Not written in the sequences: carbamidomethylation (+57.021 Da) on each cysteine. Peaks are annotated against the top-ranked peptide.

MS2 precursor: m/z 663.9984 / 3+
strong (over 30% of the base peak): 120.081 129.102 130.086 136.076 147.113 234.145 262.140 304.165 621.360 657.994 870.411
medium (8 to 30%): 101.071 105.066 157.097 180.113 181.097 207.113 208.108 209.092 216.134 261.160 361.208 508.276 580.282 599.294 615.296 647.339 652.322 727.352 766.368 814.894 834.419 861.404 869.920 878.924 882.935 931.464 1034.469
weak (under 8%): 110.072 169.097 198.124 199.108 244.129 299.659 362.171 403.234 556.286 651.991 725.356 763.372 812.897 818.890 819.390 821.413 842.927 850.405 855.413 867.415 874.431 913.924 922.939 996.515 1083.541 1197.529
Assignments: 101.071 = a1, 120.081 = F immonium, 129.102 = y1-18, 130.086 = y1-17, 136.076 = Y immonium, 147.113 = y1, 198.124 = a2, 208.108 = b2-18, 209.092 = b2-17, 216.134 = y2-18, 234.145 = y2, 299.659 = b5-18^2+, 599.294 = b5-17, 615.296 = y11-17^2+, 657.994 = parent-18^3+, 727.352 = b6-17, 812.897 = b14-17^2+, 821.413 = b14^2+, 869.920 = b15-18^2+, 870.411 = b15-17^2+, 874.431 = y15-17^2+, 878.924 = b15^2+, 882.935 = y15^2+, 913.924 = b16-17^2+, 931.464 = y16^2+, 996.515 = y9, 1034.469 = b9-17, 1083.541 = y10, 1197.529 = b10-17
Putative peptide: QPSFRQYSGYLRASDSK
Reliability: fairly confident
Other contenders: none
Monoisotopic mass: 1988.9704 Da
Bond coverage: 7 of 16
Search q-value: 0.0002
Protein: Lysosomal protective protein (Ctsa, P16675)
Precursor neutral mass: 1988.973 Da
Residues whose order the peaks leave open: S3-Y7, G9-S14

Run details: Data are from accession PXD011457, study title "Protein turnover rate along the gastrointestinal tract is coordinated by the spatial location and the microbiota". The sample derives from Mus musculus. The sample: fraction: SAX fraction pH 11. Digestion of the proteins employed trypsin. Fragmentation was done with HCD.